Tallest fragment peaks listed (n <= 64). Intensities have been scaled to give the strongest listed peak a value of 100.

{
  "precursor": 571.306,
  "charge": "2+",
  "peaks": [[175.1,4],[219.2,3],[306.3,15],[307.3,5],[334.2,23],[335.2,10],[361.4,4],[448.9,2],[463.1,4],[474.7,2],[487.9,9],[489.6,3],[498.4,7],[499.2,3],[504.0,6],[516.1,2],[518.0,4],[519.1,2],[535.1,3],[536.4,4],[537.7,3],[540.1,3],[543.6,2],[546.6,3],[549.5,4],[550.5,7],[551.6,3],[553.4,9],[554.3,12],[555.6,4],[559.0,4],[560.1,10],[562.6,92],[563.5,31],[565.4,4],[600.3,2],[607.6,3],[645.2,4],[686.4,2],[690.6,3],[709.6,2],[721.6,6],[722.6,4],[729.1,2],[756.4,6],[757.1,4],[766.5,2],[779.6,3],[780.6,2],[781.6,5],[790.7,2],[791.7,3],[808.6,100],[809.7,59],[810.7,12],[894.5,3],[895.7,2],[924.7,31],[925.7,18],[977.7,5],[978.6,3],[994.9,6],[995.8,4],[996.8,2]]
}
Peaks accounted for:
808.6,y7
562.6,precursor-H2O 2+
809.7,y7 13C
334.2,b2
306.3,a2
721.6,y6
781.6,b6
361.4,y3
607.6,y5
790.7,y7-H2O
Plausible peptides:
1. FWSNFVITK (99%)
Chemical formula: C57H80N12O13 | Theoretical neutral mass: 1140.5968 Da | Matched intensity: 51% | Organism: Selaginella moellendorffii | Observed mass: 1140.597 Da

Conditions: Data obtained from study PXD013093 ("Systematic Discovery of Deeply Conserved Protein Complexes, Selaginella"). Derived from Selaginella moellendorffii. Sample conditions: run type: fraction series; material: green tissue; extract: native protein extract, size exclusion chromatography; fraction: SEC fraction 30. The proteins had been digested by trypsin. Instrument = Orbitrap Fusion Lumos. Fragment tolerance: 0.5 m/z.